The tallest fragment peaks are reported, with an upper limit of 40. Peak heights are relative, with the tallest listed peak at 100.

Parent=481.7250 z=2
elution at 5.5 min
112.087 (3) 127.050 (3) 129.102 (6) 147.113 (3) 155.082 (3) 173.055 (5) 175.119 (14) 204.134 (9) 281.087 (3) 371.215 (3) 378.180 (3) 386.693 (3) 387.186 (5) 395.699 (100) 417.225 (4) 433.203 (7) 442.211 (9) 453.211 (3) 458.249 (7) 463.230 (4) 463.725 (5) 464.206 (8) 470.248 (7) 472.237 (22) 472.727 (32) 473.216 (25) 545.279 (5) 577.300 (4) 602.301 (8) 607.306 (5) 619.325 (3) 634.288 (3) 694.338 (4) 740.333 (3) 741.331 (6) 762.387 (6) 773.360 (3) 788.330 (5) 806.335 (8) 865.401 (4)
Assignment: GDGNGSSGRR
Estimated confidence: 0.90
Modified residues: none
Matched intensity: 46%
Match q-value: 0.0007
Precursor neutral mass: 961.435 Da
Annotated peaks:
112.087 (3)(immonium R-NH3) 127.050 (3)(?) 129.102 (6)(?) 147.113 (3)(?) 155.082 (3)(?) 173.055 (5)(b2) 175.119 (14)(y1) 204.134 (9)(?) 281.087 (3)(?) 371.215 (3)(y3-NH3) 378.180 (3)(?) 386.693 (3)(y8-H2O(2+)) 387.186 (5)(y8-NH3(2+)) 395.699 (100)(y8(2+)) 417.225 (4)(?) 433.203 (7)(?) 442.211 (9)(?) 453.211 (3)(y9(2+)) 458.249 (7)(y4-NH3) 463.230 (4)(?) 463.725 (5)(?) 464.206 (8)(?) 470.248 (7)(?) 472.237 (22)(?) 472.727 (32)(?) 473.216 (25)(?) 545.279 (5)(y5-NH3) 577.300 (4)(?) 602.301 (8)(y6-NH3) 607.306 (5)(?) 619.325 (3)(y6) 634.288 (3)(?) 694.338 (4)(?) 740.333 (3)(?) 741.331 (6)(?) 762.387 (6)(?) 773.360 (3)(y8-NH3) 788.330 (5)(b9) 806.335 (8)(?) 865.401 (4)(?)

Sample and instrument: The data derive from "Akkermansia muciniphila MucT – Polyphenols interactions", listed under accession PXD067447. The biological source of the sample is Akkermansia muciniphila ATCC BAA-835. Experimental condition: strain: MucT (ATCC BAA-835); material: cells; medium: basal medium; treatment: vehicle control; time: 12 h. Digestion: trypsin. Instrument: Orbitrap Exploris 480 (fragmentation by HCD).